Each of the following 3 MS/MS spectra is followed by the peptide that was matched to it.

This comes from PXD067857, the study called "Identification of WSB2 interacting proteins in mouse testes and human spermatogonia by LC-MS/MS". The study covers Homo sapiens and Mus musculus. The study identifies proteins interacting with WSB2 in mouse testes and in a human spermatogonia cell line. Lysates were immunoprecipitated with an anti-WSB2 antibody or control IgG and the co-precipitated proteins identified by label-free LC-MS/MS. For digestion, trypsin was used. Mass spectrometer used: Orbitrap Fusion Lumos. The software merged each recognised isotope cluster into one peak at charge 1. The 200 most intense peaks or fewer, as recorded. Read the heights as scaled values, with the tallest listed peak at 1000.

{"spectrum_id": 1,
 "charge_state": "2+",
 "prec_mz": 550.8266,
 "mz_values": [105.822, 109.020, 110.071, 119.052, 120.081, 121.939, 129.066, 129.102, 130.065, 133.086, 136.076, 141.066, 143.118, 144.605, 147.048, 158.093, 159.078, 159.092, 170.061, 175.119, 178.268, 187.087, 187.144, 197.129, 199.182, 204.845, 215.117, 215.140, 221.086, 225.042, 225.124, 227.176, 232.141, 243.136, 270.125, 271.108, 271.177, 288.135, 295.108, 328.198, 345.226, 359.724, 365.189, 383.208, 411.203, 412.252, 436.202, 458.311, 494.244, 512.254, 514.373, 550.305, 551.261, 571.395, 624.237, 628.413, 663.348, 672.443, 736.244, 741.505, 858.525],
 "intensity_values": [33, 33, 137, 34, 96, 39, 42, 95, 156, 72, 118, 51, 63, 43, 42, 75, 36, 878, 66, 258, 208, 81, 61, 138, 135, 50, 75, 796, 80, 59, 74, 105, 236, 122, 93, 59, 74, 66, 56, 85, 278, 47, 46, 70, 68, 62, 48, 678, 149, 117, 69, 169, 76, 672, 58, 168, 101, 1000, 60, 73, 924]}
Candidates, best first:
  ELWTILLGR: very high, 99%
Ion assignments:
175.119 y1
232.141 y2
345.226 y3
458.311 y4
571.395 y5
672.443 y6
858.525 y7
243.136 b2
158.093 y1-NH3
215.117 y2-NH3
328.198 y3-NH3
225.124 b2-H2O
411.203 b3-H2O
512.254 b4-H2O
215.140 a2
199.182 internal IL-CO
227.176 internal IL
270.125 internal WT-H2O
288.135 internal WT
159.092 imm W

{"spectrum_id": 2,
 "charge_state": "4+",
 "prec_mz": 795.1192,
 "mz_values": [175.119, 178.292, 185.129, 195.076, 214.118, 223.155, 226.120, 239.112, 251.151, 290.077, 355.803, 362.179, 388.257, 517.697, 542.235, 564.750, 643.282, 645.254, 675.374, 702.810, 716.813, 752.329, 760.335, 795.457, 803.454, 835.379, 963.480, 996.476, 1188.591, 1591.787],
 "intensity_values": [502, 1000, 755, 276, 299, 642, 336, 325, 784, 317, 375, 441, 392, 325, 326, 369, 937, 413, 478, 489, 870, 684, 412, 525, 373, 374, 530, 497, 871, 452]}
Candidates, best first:
  HLEDHQVHC(+57.02)EFALVNC(+57.02)PQC(+57.02)QRPFQK: high, 90%
Ion assignments:
803.454 y6
963.480 y7
1188.591 y9
251.151 b2
760.335 b6
996.476 b8
643.282 b10 2+
716.813 b11 2+
752.329 b12 2+
362.179 b3-H2O
239.112 b4-H2O 2+
223.155 a2
185.129 internal AL
214.118 internal VN
226.120 internal PQ

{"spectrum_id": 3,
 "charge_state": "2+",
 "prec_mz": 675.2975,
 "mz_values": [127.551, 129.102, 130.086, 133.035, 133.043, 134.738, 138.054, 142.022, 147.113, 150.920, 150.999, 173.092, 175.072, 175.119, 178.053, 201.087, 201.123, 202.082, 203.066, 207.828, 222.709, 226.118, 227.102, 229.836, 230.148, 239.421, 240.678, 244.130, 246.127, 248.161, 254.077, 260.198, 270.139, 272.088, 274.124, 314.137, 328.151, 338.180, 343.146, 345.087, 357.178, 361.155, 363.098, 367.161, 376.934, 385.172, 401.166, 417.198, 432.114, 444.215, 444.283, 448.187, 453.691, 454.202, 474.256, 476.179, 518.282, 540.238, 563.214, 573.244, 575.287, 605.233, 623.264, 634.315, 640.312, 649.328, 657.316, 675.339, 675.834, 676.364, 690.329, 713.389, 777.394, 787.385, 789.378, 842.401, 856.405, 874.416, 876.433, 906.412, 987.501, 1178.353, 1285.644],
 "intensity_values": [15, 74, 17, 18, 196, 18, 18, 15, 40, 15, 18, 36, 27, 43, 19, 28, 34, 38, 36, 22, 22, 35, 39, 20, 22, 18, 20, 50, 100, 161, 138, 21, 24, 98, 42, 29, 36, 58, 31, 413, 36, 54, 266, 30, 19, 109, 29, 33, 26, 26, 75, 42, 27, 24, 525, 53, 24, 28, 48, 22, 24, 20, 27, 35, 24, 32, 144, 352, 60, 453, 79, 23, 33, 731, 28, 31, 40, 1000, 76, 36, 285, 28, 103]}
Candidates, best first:
  DSC(+57.02)ISPSEPETK: very high, 99%
Ion assignments:
147.113 y1
248.161 y2
474.256 y4
690.329 y6
787.385 y7
874.416 y8
987.501 y9
203.066 b2
363.098 b3
476.179 b4
563.214 b5
129.102 y1-H2O
130.086 y1-NH3
230.148 y2-H2O
856.405 y8-H2O
345.087 b3-H2O
175.072 a2
448.187 a4
201.123 internal IS
227.102 internal EP
246.127 internal C(+57.02)I-CO
274.124 internal C(+57.02)I
314.137 internal PSE
328.151 internal PET
343.146 internal SC(+57.02)I-H2O
361.155 internal SC(+57.02)I
401.166 internal SPSE
133.043 imm C(cam)